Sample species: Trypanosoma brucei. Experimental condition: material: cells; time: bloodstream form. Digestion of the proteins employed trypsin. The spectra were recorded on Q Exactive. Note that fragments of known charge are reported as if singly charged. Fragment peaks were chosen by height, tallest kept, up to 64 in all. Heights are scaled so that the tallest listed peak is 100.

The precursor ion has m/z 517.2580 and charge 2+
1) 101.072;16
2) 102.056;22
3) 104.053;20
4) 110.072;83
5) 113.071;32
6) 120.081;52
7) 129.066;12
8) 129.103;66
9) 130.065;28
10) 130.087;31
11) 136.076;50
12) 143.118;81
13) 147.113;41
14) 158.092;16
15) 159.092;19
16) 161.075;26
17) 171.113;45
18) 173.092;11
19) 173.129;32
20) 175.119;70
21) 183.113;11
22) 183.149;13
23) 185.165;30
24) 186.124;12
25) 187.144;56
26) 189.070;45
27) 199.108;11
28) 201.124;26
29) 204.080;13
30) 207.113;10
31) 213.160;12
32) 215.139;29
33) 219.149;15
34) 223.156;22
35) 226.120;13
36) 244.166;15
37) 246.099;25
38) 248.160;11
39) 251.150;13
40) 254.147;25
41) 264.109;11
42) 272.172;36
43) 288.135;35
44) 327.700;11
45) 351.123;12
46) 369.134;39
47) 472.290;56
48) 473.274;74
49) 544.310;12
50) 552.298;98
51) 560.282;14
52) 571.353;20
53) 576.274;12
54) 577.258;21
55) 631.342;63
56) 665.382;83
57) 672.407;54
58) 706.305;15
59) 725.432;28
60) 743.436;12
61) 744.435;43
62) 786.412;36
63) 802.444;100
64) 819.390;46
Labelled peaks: y1 (175.119); y4 (552.298); y5 (665.382); y6 (802.444); b3 (369.134); y1-NH3 (158.092); b3-H2O (351.123); a2 (204.080); immonium M (104.053); immonium H (110.072); immonium F (120.081)
Ranked matches:
#1 GC(pam)HIFVMR (moderate, 65%)
Precursor neutral mass: 1032.501 Da